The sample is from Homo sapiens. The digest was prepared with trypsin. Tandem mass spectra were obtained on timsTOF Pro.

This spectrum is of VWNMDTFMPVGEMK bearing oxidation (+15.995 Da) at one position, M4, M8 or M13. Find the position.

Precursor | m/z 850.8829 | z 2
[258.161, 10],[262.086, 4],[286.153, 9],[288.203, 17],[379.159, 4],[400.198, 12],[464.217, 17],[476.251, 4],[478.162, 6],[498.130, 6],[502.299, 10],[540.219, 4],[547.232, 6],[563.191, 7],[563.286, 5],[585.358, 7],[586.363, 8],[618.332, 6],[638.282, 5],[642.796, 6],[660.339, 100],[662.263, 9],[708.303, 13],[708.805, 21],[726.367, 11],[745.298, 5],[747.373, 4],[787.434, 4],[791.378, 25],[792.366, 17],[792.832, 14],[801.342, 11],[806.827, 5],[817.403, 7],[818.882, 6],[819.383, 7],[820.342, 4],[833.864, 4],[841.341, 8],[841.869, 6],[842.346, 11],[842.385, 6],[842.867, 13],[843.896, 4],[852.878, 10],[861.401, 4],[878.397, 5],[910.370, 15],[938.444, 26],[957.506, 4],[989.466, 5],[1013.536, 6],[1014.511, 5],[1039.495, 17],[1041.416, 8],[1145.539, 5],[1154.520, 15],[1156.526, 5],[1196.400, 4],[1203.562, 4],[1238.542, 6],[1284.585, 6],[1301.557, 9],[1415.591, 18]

The assignment to M4 agrees with y7 at 791.378, y8 at 938.444 and y9 at 1039.495, while the assignment to M8 does not. Checked against y6 at 660.339, y7 at 791.378 and y8 at 938.444: M4 fits, no fit for M13. The modification is located at M4, i.e. VWNM(+15.99)DTFMPVGEMK.

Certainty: 0.99
Peak assignments: y4 at 464.217 | y5 at 563.286 | y6 at 660.339 | y7 at 791.378 | y8 at 938.444 | y9 at 1039.495 | y10 at 1154.520 | y11 at 1301.557 | y12 at 1415.591 | y12++ at 708.303 | y13++ at 801.342 | b2 at 286.153 | b3 at 400.198 | b4 at 547.232 | b5 at 662.263 | b7 at 910.370 | b8 at 1041.416 | y13-NH3++ at 792.832 | b6-H2O at 745.298 | a2 at 258.161 | p-CH4SO++ at 818.882 | p-H2O++ at 841.869 | int NM(+15.99) at 262.086 | int NM(+15.99)DT at 478.162 | int WNM(+15.99)D at 563.191 | y12++ 13C at 708.805 | p-CH4SO++ 13C at 819.383